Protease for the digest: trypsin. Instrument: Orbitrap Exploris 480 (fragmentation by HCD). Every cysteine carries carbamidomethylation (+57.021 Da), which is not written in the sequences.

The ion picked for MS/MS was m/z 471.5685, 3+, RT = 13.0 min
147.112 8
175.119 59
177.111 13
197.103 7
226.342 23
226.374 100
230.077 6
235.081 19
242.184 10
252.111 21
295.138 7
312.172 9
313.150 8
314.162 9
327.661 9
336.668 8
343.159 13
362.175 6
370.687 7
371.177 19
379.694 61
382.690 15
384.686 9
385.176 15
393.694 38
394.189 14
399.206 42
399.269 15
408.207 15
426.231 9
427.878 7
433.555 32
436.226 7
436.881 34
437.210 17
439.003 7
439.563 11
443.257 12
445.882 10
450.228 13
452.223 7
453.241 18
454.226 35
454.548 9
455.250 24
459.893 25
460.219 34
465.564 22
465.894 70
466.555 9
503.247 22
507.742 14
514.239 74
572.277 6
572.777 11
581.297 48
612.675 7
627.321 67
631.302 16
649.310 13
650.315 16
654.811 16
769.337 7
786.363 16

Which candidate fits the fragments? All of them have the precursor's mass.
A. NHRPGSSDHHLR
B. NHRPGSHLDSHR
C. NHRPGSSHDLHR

The answer is B. The b and y ions that match come to 7 for A, 15 for B and 8 for C.

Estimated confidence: 0.99
Interpreted peaks:
* 175.119 = y1
* 235.081 = b2-NH3
* 252.111 = b2
* 312.172 = y2
* 314.162 = y5²⁺
* 382.690 = y6²⁺
* 384.686 = b7-H2O²⁺
* 385.176 = b7-NH3²⁺
* 393.694 = b7²⁺
* 399.206 = y3
* 408.207 = b3
* 450.228 = b8²⁺
* 465.564 = parent-H2O³⁺
* 465.894 = parent-NH3³⁺
* 503.247 = y9²⁺
* 507.742 = b9²⁺
* 514.239 = y4
* 572.777 = y10-NH3²⁺
* 581.297 = y10²⁺
* 627.321 = y5
* 631.302 = b6-H2O
* 649.310 = b6
* 769.337 = b7-NH3
* 786.363 = b7